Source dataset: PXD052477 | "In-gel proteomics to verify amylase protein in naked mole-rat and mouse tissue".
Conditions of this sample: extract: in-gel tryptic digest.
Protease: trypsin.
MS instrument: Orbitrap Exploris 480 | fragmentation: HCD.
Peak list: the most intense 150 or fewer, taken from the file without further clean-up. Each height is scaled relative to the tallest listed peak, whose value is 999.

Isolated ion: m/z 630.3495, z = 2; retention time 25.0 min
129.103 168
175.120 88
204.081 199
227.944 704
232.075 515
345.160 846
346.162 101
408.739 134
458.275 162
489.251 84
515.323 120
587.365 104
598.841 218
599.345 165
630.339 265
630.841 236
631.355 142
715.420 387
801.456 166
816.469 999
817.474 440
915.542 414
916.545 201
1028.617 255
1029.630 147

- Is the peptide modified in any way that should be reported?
  Yep: carbamidomethylation on C1.

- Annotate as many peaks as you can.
  175.120: y1 +R | 587.365: y6 | 715.420: y8 +GA | 816.469: y9 +T | 408.739: y9++ | 915.542: y10 +V | 458.275: y10++ | 1028.617: y11 +L | 232.075: b2 +C(cam)A | 345.160: b3 +L | 204.081: a2 | 346.162: b3 isotope | 817.474: y9 isotope | 916.545: y10 isotope

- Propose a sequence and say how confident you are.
  C(cam)ALVTGAGKGIGR
Certainty: secure

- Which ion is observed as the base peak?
  That's y9 at m/z 816.469, in other words the last 9 residues (TGAGKGIGR), charge 1+.

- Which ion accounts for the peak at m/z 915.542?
  The signal at m/z 915.542 corresponds to y10, namely the last 10 residues (VTGAGKGIGR), charge 1+.